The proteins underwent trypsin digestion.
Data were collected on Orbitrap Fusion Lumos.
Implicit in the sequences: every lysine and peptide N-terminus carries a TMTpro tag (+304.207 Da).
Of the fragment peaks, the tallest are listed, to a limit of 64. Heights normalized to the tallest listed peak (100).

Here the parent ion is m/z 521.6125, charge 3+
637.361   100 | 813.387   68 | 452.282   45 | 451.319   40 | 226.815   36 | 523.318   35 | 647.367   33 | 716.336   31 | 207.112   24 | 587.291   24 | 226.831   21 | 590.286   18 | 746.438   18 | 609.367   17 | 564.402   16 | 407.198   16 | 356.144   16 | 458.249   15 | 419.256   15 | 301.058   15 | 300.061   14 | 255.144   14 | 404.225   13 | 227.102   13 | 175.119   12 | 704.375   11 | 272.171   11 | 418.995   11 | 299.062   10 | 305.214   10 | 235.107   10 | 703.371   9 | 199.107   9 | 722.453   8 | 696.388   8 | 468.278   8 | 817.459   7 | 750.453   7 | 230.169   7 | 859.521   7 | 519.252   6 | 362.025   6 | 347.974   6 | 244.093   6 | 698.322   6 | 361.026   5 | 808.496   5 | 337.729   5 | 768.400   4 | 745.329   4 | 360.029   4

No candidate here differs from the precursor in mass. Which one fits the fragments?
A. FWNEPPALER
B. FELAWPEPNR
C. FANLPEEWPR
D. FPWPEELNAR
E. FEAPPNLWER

Candidate C. Matched b and y ion counts: 2 for A, 2 for B, 10 for C, 2 for D and 2 for E.

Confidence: secure, 99%
Matched peaks:
175.119 → y_1
272.171 → y_2
458.249 → y_3
587.291 → y_4
716.336 → y_5
813.387 → y_6
407.198 → y_6^2
452.282 → b_1
523.318 → b_2
637.361 → b_3
255.144 → y_2-17
698.322 → y_5-18
609.367 → a_3
199.107 → int. PE-28
227.102 → int. PE
356.144 → int. PEE
305.214 → tag ion
Looks chimeric with: NIDVLIADTAGR (3+, m/z 521.30): y_4 404.225, y_5 519.252, y_6 590.286, b_3 647.367, y_7 703.371, b_4 746.438, b_5 859.521